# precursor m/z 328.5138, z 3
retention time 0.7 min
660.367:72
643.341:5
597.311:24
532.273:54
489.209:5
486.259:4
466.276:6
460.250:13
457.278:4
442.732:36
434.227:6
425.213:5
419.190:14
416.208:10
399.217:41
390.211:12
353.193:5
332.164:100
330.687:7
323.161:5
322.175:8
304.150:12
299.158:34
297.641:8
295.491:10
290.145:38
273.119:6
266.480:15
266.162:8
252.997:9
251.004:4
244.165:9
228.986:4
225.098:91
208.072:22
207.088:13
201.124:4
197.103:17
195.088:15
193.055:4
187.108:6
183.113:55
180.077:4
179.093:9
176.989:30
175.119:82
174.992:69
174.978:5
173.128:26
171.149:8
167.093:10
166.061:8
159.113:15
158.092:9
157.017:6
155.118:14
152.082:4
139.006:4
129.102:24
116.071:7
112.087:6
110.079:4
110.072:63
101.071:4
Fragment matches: immonium H (110.072) | immonium R-NH3 (112.087) | y1-NH3+ (158.092) | a2+ (159.113) | y1+ (175.119) | b2+ (187.108) | y6+++ (266.480) | y2-NH3+ (273.119) | y2+ (290.145) | y7+++ (295.491) | y5-NH3++ (322.175) | y5++ (330.687) | internal-SHK (353.193) | y6-H2O++ (390.211) | y6++ (399.217) | y3+ (419.190) | y7++ (442.732) | internal-SHKL (466.276) | internal-KLED (486.259) | y4+ (532.273) | y5-NH3+ (643.341) | y5+ (660.367)
Shortlist:
1. VSHKLEDR - 0.99
Mods: none | Molecular formula: C41H70N14O14 | Explained intensity: 42% | Cleavages seen: 7 of 7 | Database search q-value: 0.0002 | Observed mass: 982.520 Da | Residues the ladder does not order: none

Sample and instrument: Material from Salmo salar was analysed. Sample details: material: blood serum. The digesting enzyme was trypsin. Instrument used: Q Exactive. Fragmentation used: HCD.